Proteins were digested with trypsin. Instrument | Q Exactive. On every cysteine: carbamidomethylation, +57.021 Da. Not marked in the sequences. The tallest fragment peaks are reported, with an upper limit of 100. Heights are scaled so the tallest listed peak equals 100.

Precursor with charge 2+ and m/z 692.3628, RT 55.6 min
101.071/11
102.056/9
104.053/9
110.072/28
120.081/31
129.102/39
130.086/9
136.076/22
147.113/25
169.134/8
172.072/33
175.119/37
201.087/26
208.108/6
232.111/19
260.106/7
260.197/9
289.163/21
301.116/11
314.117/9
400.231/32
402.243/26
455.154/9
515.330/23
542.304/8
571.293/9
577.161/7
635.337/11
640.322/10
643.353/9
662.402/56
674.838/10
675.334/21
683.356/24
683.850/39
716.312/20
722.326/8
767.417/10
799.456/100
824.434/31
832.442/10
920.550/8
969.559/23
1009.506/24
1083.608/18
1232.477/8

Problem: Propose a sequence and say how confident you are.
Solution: NGENGIHFLLNR (confidence 99%)

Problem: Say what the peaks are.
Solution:
102.056 Imm-E
110.072 Imm-H
120.081 Imm-F
172.072 b2+
175.119 y1+
289.163 y2+
301.116 b3+
400.231 y6++
402.243 y3+
455.154 b5-NH3+
515.330 y4+
542.304 y9++
635.337 y11++
662.402 y5+
683.356 prec-H2O++
683.850 prec-NH3++
722.326 b7+
799.456 y6+
969.559 y8+
1083.608 y9+